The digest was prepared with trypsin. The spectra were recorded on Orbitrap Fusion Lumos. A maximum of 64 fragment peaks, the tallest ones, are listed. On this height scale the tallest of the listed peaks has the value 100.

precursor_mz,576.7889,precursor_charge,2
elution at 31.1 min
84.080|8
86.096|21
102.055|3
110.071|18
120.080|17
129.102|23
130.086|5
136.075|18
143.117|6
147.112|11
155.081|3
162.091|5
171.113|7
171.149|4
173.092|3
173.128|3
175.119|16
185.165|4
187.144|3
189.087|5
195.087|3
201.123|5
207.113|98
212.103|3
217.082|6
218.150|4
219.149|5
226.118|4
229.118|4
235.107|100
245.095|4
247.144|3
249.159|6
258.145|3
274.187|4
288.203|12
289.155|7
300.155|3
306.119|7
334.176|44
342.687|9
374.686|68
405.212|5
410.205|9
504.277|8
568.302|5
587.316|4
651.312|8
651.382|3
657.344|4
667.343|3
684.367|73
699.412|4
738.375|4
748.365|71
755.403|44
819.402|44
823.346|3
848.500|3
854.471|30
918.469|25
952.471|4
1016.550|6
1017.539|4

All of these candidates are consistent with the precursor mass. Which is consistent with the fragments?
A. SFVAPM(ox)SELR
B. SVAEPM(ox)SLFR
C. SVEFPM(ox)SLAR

Which one? A, SFVAPM(ox)SELR. For the b and y ions, the match counts are 12 for A, 2 for B and 1 for C.

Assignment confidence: 0.99
What each peak is: imm. L/I = 86.096, imm. E = 102.055, imm. F = 120.080, int. VA-28 = 143.117, int. VA = 171.113, y1 = 175.119, int. SE-28 = 189.087, a2 = 207.113, int. SE = 217.082, int. FV-28 = 219.149, b2 = 235.107, int. PM(ox) = 245.095, int. FV = 247.144, y2 = 288.203, b3 = 334.176, y6-64^2 = 342.687, y6^2 = 374.686, b4 = 405.212, y7^2 = 410.205, y4 = 504.277, y5-64 = 587.316, y5 = 651.312, y6-64 = 684.367, y6 = 748.365, y7-64 = 755.403, y7 = 819.402, y8-64 = 854.471, y8 = 918.469